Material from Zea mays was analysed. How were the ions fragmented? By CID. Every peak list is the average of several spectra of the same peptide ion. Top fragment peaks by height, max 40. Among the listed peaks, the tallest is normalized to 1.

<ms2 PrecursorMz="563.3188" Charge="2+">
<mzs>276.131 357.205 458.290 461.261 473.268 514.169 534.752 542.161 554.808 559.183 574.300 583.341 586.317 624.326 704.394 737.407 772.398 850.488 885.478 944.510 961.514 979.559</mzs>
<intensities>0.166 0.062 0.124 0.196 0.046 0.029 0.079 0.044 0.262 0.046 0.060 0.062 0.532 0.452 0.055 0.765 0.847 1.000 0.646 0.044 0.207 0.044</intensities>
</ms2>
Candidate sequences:
1. FQILYSNIK (secure, 99%)
PTMs: none
Monoisotopic mass: 1124.6230 Da
Explained intensity: 54%
Backbone bonds with an ion: 4 of 8
Peaks accounted for:
| m/z | ion |
|---|---|
| 276.131 | b2 |
| 357.205 | y3-NH3 |
| 461.261 | y4 |
| 554.808 | precursor-NH3²⁺ |
| 624.326 | y5 |
| 737.407 | y6 |
| 850.488 | y7 |
| 961.514 | b8-H2O |